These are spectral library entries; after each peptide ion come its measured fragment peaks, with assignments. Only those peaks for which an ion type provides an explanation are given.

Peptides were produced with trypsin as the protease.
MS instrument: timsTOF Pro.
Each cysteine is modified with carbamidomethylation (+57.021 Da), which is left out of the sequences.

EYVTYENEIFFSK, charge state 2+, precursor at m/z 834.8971
265.120  100 a2+,
293.113  18 b2+,
475.217  29 b4-H2O+,
493.225  33 b4+,
528.285  44 y4+,
580.271  19 y9-NH3++,
641.372  25 y5+,
884.448  17 y7+,
1013.488  91 y8+,
1176.554  84 y9+,
1277.605  27 y10+,
1376.672  23 y11+
Assignment confidence: 99%

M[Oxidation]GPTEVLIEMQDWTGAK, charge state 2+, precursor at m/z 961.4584
385.157  2 b4-H2O+,
514.193  1 b5-H2O+,
532.208  7 b5+,
562.296  5 y5+,
567.272  4 b6-CH4SO+,
613.260  2 b6-H2O+,
631.273  18 b6+,
677.323  7 y6+,
726.349  3 b7-H2O+,
744.360  16 b7+,
857.442  8 b8+,
859.423  9 y15++,
929.460  4 precursor-CH4SO++,
936.425  9 y8+,
968.479  1 b9-H2O+,
986.495  3 b9+,
1065.463  17 y9+,
1178.555  15 y10+,
1291.637  14 y11+,
1390.698  2 y12+,
1391.697  2 y12+ isotope,
1921.901  100 precursor+
Assignment confidence: 99%

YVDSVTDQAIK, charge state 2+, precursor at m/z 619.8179
235.146  7 a2+,
442.266  13 y4-NH3+,
447.192  7 b4-H2O+,
574.320  8 y5+,
675.366  100 y6+,
774.435  23 y7+,
861.463  47 y8+,
958.483  23 y9-H2O+,
976.498  90 y9+
Assignment confidence: 99%

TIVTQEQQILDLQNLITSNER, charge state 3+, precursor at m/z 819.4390
418.205  4 y3+,
529.270  5 y9-NH3++,
543.309  11 b5+,
606.284  83 y5+,
672.359  8 b6+,
708.379  5 y12++,
719.367  100 y6+,
800.417  7 b7+,
832.452  36 y7+,
884.472  5 y15-NH3++,
910.464  4 b8-H2O+,
928.473  26 b8+,
946.491  46 y8+,
1023.549  7 b9-H2O+,
1041.558  22 b9+,
1057.522  4 y9-NH3+,
1074.555  29 y9+,
1269.666  4 b11+,
1285.640  4 y11-NH3+,
1719.916  11 b15-H2O+,
1737.937  26 b15+
Assignment confidence: 99%

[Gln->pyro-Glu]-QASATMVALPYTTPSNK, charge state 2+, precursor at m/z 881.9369
424.184  29 b5-H2O+,
427.233  5 y4-H2O+,
442.193  22 b5+,
445.241  6 y4+,
546.288  6 y5+,
555.223  36 b6-H2O+,
573.232  25 b6+,
629.330  4 y6-H2O+,
644.305  3 a7+,
647.335  10 y6+,
654.289  6 b7-H2O+,
672.303  46 b7+,
725.327  5 b8-H2O+,
743.339  50 b8+,
856.422  4 b9+,
907.451  100 y8+,
1020.537  27 y9+,
1091.571  50 y10+,
1190.642  28 y11+,
1321.689  3 y12+
Assignment confidence: 99%